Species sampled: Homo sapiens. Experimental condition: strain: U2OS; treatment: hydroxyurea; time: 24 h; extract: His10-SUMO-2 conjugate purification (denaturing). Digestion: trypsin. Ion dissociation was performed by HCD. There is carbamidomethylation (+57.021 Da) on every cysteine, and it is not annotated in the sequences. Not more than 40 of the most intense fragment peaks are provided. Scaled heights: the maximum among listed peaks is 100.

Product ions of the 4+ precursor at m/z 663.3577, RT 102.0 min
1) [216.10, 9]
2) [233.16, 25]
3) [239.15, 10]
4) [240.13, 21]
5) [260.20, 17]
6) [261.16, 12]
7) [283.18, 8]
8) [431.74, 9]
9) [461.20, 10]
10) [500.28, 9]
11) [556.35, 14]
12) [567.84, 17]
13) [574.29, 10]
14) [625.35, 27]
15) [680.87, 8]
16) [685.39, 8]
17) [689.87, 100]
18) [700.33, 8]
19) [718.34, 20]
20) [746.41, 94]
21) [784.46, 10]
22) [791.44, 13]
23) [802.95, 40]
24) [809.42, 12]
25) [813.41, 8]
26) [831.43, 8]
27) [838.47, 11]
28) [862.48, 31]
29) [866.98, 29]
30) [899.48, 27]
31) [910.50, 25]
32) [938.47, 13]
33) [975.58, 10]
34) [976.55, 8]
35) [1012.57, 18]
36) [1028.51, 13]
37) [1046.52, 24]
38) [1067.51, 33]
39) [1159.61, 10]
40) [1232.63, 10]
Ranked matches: {"EKPSFELSGALLEDTNTFRGVVIK": "fairly high"}
Modifications: none
Theoretical neutral mass: 2649.4014 Da
Mass error: +0.1 ppm
Explained intensity: 65%
Backbone bonds with an ion: 10 of 23
Measured neutral mass: 2649.402 Da
Fragment assignments: 260.20 is y2+ | 567.84 is y10++ | 625.35 is y11++ | 689.87 is y12++ | 746.41 is y13++ | 802.95 is y14++ | 838.47 is y15++ | 866.98 is y16++ | 910.50 is y17++ | 718.34 is b6+ | 831.43 is b7+ | 1046.52 is b10+ | 1159.61 is b11+ | 680.87 is y12-H2O++ | 240.13 is b2-H2O+ | 700.33 is b6-H2O+ | 813.41 is b7-H2O+ | 1028.51 is b10-H2O+ | 216.10 is internal TN | 461.20 is internal PSFE | 574.29 is internal PSFEL